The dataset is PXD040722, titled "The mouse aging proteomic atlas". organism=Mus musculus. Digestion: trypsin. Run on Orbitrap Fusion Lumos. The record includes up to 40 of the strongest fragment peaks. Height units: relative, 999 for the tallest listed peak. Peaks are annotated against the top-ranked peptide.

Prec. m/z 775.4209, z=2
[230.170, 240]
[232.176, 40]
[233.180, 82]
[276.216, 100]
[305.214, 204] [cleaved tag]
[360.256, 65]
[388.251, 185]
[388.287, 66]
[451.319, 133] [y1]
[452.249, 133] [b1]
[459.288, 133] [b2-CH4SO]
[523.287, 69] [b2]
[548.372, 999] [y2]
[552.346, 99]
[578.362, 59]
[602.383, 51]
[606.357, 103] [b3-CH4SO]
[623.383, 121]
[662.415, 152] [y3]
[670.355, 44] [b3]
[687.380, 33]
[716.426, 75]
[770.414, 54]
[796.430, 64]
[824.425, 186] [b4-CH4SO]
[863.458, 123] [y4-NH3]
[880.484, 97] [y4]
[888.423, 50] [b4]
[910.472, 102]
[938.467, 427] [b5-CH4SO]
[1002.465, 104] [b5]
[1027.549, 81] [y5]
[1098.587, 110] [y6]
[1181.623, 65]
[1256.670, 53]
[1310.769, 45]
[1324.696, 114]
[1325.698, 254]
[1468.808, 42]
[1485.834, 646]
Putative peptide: [TMTpro]-M[Oxidation]AFW[Dioxidation]NPK[TMTpro]
ID confidence: 0.90
Mods: a TMTpro tag on the N-terminus, oxidation on M1, dioxidation on W4 and a TMTpro tag on K7 | Elemental formula: C59[13C]14H110N12[15N]4O18S | Monoisotopic mass: 1548.8256 Da | Intensity explained: 54% | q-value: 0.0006 | Measured neutral mass: 1548.827 Da